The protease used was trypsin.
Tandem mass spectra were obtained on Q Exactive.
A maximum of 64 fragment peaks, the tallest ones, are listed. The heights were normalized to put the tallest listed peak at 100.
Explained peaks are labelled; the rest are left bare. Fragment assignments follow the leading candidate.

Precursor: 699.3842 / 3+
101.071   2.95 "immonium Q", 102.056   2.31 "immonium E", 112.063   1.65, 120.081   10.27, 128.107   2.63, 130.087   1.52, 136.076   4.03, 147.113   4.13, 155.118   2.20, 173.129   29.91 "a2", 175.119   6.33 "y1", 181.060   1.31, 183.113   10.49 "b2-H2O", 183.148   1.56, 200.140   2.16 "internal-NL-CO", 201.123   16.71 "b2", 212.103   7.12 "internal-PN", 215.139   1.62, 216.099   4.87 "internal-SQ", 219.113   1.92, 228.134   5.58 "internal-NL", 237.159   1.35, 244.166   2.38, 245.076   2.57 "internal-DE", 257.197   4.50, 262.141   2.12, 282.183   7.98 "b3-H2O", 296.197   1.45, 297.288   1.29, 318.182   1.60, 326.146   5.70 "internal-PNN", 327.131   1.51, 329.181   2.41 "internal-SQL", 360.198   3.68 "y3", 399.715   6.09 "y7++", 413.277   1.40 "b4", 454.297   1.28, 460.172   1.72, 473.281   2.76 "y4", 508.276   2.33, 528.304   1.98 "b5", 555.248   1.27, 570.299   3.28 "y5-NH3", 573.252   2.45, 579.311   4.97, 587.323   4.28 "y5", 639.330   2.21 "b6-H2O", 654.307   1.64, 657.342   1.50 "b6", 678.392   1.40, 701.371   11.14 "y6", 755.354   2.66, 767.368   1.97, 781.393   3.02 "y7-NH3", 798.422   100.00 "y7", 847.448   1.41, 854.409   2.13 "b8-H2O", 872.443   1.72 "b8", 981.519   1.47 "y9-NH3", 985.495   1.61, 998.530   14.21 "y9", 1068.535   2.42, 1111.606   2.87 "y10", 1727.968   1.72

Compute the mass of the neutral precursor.
(m/z − 1.00728) × 3 = 2095.131 Da.

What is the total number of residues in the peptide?
Residues: 19.

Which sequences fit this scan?
1. VTVLDESQLLSIPNNLNAR (99%)

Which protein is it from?
Lipoprotein (TPE_0459, S5ZSA3, Treponema pedis), residues 286 to 304.

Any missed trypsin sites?
It has none.

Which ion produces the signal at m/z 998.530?
Peak at m/z 998.530, assigned y9: the last 9 residues (SIPNNLNAR), charge 1+.

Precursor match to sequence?
Against the calculated m/z of 699.3831, the error is +1.6 ppm.